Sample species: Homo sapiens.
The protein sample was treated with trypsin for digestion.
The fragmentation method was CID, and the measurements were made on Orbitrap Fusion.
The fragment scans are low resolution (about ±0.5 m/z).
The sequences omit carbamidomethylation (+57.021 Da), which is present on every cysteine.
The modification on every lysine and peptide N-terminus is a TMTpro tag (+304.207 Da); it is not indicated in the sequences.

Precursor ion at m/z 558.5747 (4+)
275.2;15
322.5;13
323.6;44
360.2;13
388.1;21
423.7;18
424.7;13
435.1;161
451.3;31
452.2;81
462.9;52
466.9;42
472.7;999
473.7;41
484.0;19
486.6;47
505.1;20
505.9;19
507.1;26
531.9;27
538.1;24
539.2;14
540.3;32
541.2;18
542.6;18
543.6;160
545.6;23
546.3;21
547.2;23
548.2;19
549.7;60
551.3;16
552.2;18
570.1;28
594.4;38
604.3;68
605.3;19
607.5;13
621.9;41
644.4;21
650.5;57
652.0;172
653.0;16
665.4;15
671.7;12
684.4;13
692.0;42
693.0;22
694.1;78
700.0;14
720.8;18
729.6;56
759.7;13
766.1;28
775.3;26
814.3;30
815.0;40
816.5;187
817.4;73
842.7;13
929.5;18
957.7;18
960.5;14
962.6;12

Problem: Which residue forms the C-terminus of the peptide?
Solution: Arginine, i.e. R.

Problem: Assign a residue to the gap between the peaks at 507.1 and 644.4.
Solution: Observed difference: 137.3. Matching residue: histidine (H). Residue mass: 137.1.

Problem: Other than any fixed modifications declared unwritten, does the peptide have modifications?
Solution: No modification to report.

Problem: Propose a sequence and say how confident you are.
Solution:
1. LSVPDIPKEHFGQR (firm)

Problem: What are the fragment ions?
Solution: y4 at 507.1, y5 at 644.4, y8²⁺ at 652.0, y8³⁺ at 435.1, y9³⁺ at 472.7, y10²⁺ at 766.1, y11³⁺ at 543.6, b3 at 604.3, b5 at 816.5, b3 M+1 at 605.3, b5 M+1 at 817.4

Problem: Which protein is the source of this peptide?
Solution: Dedicator of cytokinesis protein 7 (DOCK7, Q96N67), residues 251 to 264.

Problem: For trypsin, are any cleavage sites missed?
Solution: 1 missed: after K8.